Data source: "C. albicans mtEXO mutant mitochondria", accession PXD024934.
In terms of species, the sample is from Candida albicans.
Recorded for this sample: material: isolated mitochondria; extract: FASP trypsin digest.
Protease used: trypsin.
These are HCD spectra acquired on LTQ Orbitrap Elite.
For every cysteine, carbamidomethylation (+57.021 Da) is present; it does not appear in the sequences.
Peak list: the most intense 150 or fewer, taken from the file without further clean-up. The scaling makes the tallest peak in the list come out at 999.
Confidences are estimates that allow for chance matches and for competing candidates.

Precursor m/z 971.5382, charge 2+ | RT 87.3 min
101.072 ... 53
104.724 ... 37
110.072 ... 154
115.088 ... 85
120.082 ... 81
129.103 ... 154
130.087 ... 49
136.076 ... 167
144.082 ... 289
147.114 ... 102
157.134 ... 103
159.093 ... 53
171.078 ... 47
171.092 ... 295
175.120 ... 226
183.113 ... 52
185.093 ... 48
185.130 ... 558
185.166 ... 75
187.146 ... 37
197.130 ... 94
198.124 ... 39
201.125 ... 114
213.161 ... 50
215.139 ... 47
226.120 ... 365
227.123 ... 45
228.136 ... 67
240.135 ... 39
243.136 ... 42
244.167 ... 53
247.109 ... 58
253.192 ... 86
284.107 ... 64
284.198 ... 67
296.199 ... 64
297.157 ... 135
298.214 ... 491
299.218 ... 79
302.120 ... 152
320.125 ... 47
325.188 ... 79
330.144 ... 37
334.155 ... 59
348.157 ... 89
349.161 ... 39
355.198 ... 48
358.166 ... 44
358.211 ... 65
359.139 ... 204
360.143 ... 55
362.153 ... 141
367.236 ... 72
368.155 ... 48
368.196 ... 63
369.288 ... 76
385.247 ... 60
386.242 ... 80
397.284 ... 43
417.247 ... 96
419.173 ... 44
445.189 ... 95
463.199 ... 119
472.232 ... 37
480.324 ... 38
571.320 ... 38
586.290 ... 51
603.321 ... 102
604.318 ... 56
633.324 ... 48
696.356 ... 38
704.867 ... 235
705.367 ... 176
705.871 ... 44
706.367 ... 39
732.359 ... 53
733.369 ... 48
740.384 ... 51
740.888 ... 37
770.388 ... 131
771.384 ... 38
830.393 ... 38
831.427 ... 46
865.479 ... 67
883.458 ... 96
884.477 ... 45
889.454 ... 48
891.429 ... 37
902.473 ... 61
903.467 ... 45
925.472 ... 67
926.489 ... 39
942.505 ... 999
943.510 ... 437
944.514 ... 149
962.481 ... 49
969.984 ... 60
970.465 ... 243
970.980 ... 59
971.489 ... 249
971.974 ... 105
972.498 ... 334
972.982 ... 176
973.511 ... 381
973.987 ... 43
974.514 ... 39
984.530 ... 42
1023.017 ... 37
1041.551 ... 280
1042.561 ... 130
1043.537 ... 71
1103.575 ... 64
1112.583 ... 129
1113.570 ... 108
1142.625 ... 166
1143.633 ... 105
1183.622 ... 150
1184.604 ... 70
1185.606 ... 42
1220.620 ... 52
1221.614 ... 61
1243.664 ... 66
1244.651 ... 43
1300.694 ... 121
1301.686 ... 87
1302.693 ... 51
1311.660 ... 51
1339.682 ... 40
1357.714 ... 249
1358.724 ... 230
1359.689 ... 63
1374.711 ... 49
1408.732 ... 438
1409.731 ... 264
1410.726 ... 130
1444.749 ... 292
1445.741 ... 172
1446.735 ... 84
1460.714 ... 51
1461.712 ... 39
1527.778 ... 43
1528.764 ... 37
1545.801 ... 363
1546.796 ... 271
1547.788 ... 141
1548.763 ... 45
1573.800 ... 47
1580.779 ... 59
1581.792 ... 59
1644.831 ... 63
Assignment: IALVTSGGTTVPLENNTVR (prob. 99%)
Molecular formula: C83H144N24O29
Matched intensity: 36%
Protein match: Phosphopantothenate--cysteine ligase (CAALFM_C305760WA, A0A1D8PKB0)
Location: 70-88
Measured neutral mass: 1941.062 Da
Matched peaks: {"157.13": "a2", "175.12": "y1", "185.13": "b2", "284.20": "ALV internal", "298.21": "b3", "299.22": "b3 13C", "330.14": "NNT internal", "358.21": "y3-NH3", "369.29": "a4", "385.25": "ALVT internal", "397.28": "b4", "480.32": "b5-H2O", "586.29": "y5-NH3", "603.32": "y5", "732.36": "y6", "733.37": "y6 13C", "925.47": "y8-NH3", "942.51": "y8", "943.51": "y8 13C", "944.51": "y8 13C2", "1142.63": "y10", "1143.63": "y10 13C", "1243.66": "y11", "1300.69": "y12", "1357.71": "y13", "1358.72": "y13 13C", "1444.75": "y14", "1445.74": "y14 13C", "1446.74": "y14 13C2", "1527.78": "y15-H2O", "1545.80": "y15", "1546.80": "y15 13C", "1547.79": "y15 13C2"}